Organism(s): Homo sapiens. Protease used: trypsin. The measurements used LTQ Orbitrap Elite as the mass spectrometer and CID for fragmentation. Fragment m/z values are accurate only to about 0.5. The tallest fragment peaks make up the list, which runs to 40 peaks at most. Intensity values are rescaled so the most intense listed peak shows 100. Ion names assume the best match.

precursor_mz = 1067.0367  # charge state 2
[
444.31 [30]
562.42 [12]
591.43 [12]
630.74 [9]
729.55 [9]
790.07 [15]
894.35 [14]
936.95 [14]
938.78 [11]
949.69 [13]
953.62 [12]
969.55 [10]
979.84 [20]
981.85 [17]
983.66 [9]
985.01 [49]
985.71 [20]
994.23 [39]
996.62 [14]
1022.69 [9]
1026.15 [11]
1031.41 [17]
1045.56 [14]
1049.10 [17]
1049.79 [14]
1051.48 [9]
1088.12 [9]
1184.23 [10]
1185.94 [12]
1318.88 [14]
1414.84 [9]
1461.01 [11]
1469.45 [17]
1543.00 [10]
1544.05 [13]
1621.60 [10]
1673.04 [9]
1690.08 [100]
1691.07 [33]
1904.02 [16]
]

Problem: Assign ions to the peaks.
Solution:
y4 444.31
y5 or b6-H2O 591.43
b18-H2O++ 985.01
b18++ 994.23
y9 1022.69
b13 1414.84
b15 1690.08
b15 iso1 1691.07
y17 1904.02

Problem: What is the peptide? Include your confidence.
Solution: KTPQGPPEIYSDTQFPSLQ
P(correct): 90%
Lower-ranked matches: none in contention